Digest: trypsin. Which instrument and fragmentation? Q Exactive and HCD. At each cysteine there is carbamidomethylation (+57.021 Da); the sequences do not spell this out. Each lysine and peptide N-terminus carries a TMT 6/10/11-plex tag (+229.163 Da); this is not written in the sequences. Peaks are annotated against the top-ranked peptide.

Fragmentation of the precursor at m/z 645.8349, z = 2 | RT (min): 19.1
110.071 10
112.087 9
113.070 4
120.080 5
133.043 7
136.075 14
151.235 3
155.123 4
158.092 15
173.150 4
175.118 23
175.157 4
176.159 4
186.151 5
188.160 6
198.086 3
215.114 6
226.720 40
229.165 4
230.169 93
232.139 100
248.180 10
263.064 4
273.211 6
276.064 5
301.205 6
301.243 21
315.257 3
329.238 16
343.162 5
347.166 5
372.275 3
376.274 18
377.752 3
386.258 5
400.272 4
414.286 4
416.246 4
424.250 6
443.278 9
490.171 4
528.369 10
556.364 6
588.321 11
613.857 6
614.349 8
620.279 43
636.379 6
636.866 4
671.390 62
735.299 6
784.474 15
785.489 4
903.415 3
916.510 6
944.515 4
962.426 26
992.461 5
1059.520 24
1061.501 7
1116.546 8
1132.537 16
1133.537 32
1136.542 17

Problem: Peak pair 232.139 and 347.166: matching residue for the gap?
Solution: Taking the difference yields 115.027, in agreement with aspartate (D), residue mass 115.027.

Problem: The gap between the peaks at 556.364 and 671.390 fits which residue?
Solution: A residue mass of 115.027, that of aspartate (D), matches the observed gap of 115.026.

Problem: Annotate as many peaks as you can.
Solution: 175.118 [y1] | 232.139 [y2] | 347.166 [y3] | 620.279 [y5] | 735.299 [y6] | 962.426 [y9] | 329.238 [b1] | 386.258 [b2] | 443.278 [b3] | 556.364 [b4] | 671.390 [b5] | 784.474 [b6] | 944.515 [b7] | 1059.520 [b8] | 1116.546 [b9] | 158.092 [y1-NH3] | 215.114 [y2-NH3] | 490.171 [y4-NH3] | 301.243 [a1] | 528.369 [a4] | 916.510 [a7] | 276.064 [int. CD] | 343.162 [int. GGID] | 112.087 [imm. R-NH3] | 133.043 [imm. C(cam)] | 230.169 [intact tag] | 785.489 [b6 isotope]

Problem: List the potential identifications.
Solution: VGGIDLCDGR, almost certain, 98%

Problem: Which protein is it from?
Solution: Phospholipase D alpha 1 (PLDALPHA1, Q38882), residues 357 to 366 (shared; other genes: 14).

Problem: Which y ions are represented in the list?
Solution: y1, y2, y3, y5, y6 and y9.

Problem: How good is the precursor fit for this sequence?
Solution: The calculated m/z comes out at 645.8373, for an error of -3.7 ppm.

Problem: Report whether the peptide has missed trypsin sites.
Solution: None.